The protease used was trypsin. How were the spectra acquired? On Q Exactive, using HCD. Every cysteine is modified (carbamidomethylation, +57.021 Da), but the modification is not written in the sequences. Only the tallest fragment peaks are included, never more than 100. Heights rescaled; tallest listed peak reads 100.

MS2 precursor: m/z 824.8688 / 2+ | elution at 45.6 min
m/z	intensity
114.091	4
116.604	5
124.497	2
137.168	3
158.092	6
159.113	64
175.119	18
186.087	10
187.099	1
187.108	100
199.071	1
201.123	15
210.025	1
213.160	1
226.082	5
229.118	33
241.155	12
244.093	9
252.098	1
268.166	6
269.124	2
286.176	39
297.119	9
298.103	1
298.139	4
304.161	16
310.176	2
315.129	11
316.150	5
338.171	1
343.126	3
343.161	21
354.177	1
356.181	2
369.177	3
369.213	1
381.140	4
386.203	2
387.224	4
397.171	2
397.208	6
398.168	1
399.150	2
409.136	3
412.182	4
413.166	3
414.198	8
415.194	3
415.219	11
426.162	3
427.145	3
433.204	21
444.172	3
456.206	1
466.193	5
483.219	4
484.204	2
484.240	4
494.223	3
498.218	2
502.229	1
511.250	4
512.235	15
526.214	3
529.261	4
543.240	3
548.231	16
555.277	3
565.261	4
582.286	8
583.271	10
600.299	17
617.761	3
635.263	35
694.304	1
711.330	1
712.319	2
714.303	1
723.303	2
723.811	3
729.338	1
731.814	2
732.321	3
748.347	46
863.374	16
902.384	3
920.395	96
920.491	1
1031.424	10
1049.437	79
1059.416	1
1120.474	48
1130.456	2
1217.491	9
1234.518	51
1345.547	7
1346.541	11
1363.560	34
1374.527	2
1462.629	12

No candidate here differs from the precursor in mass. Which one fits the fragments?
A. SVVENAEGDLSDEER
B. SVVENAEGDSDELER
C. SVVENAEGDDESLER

(A)
Match counts for b and y ions: 21 for A, 18 for B and 18 for C.

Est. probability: 0.99
Peak labels: b2 187.108, y8 920.395, y9 1049.437, a2 159.113, y11 1234.518, y10 1120.474, y6 748.347, b3 286.176, y5 635.263, y12 1363.560, internal VE 229.118, internal VEN 343.161, y3 433.204, y1 175.119, b6 600.299, y2 304.161, y4 548.231, y7 863.374, internal LS 201.123, b5-NH3 512.235, y13 1462.629, b4 415.219, internal ENA 315.129, y12-NH3 1346.541, y9-H2O 1031.424, b6-NH3 583.271, internal NA 186.087, y11-NH3 1217.491, internal ENA-H2O 297.119, internal EN 244.093, internal VENA 414.198, b6-H2O 582.286, y12-H2O 1345.547, y1-NH3 158.092, b4-H2O 397.208, b3-H2O 268.166, internal EN-H2O 226.082, internal DLS 316.150, a4 387.224, internal DLS-H2O 298.139, b5-H2O 511.250, b5 529.261, internal ENAE 444.172, y8-H2O 902.384, y11++ 617.761, y3-H2O 415.194, y13-NH3++ isotope 723.811, y13++ 731.814, b7-NH3 712.319, y13-NH3++ 723.303, b7 729.338, b7-H2O 711.330